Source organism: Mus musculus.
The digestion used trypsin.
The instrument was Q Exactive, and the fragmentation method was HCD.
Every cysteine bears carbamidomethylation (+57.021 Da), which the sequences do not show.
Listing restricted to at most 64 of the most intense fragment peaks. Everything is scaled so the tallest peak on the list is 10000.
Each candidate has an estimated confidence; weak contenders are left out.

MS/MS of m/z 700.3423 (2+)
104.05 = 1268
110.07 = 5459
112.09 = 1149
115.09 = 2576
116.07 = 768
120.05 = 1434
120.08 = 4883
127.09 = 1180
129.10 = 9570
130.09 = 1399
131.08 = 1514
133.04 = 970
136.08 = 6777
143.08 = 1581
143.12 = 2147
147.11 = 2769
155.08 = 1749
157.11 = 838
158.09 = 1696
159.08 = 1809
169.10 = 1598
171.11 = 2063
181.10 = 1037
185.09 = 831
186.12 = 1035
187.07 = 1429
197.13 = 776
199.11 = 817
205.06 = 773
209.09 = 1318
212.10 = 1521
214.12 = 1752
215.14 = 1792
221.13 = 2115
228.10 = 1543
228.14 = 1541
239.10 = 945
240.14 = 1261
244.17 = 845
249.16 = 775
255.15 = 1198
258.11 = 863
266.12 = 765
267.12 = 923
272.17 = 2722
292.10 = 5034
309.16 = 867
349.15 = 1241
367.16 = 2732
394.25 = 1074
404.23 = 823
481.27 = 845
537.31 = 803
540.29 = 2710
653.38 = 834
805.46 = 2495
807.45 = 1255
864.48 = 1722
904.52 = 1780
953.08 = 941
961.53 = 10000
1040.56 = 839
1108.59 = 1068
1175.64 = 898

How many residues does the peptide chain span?
A total of 14 residues.

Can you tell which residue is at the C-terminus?
That is arginine (R).

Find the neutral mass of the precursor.
M = (m/z − 1.00728) × 2 = 1398.670 Da.

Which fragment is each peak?
ion	m/z
imm. M	104.05
imm. R-17	112.09
imm. F	120.08
y(1)-18	157.11
y(1)-17	158.09
int GPG	212.10
b(3)-64	228.10
int GLG	228.14
y(2)-17	255.15
y(2)	272.17
b(3)	292.10
int PNP	309.16
y(8)^2	404.23
y(10)^2	481.27
y(5)	540.29
y(6)	653.38
y(8)	807.45
y(9)	864.48
y(10)	961.53
y(11)	1108.59

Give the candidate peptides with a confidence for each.
SGM(ox)FPGPGLGPNPR (fairly high)